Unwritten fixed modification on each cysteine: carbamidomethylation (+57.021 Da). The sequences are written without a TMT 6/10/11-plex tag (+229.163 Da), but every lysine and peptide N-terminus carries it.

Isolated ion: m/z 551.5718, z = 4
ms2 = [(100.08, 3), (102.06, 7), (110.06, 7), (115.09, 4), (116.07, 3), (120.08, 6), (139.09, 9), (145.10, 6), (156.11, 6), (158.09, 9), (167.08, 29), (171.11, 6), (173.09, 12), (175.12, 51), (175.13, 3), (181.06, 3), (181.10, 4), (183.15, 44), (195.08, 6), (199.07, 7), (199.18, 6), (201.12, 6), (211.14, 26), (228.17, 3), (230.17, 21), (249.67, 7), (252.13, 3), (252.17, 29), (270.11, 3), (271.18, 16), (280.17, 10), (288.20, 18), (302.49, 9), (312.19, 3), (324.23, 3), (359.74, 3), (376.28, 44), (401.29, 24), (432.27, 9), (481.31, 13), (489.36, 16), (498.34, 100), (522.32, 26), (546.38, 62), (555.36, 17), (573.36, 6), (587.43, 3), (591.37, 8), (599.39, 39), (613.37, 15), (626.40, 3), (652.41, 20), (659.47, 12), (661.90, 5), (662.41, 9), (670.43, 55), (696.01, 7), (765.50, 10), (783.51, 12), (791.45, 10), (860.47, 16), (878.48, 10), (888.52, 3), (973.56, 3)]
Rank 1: KMPLDLS[Phospho]PLATPIIR (prob. 99%)
Modifications: phosphorylation on S7
Calculated monoisotopic mass: 2202.2617 Da
Mass error: -1.6 ppm
Matched intensity: 59%
Source protein: Cyclic AMP-dependent transcription factor ATF-2 (ATF2, P15336)
Protein's organism: Homo sapiens
Neutral mass: 2202.258 Da
Fragment annotation: 498.34 y4, 670.43 y6, 175.12 y1, 183.15 int. PL-CO, 599.39 y5, 522.32 b5++, 211.14 int. PL, 401.29 y3, 230.17 cleaved tag, 652.41 y6-H2O, 288.20 y2, 271.18 y2-NH3, 613.37 b7-H3PO4++, 481.31 y4-NH3, 783.51 y7, 173.09 int. AT, 765.50 y7-H2O, 158.09 y1-NH3, 432.27 y8-NH3++, 662.41 b8-H3PO4++ isotope, 249.67 y4++, 145.10 int. AT-CO, 661.90 b8-H3PO4++, 587.43 b1, 359.74 b2++, 324.23 int. PII, 312.19 int. TPI

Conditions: Source species: Homo sapiens. The sample: strain: MCF-7; material: cells; mixed conditions: estrogen; estrogen plus rapamycin. The instrument was Q Exactive.